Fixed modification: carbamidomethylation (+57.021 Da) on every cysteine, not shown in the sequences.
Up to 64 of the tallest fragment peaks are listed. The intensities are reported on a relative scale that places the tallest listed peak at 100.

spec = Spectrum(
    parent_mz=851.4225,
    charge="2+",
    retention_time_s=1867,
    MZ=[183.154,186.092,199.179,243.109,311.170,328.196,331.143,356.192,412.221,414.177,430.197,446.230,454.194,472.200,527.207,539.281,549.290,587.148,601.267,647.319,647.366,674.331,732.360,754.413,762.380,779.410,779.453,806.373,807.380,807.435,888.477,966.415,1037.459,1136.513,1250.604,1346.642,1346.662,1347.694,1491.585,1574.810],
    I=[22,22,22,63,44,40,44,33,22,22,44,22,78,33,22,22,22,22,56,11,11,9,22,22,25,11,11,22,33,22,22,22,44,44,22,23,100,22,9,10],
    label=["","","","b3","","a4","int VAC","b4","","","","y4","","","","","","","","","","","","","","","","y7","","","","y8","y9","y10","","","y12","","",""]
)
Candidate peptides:
1. QGGIPLVACCISAAER (fairly confident, 90%)
Modified residues: only the fixed ones; Formula: C70H120N22O23S2; Calculated monoisotopic mass: 1700.8338 Da; Precursor mass error: -2.0 ppm; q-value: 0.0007; Order taken from the database: Q1-G3, P5-L6, C10-S12, A13-R16

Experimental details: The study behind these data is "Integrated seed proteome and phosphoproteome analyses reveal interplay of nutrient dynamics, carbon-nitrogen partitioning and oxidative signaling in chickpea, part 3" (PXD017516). The sample material stems from Cicer arietinum. Conditions of this sample: material: seed; extract: TiO2 phosphopeptide enrichment. The protein sample was treated with trypsin for digestion. Which instrument? TripleTOF 6600.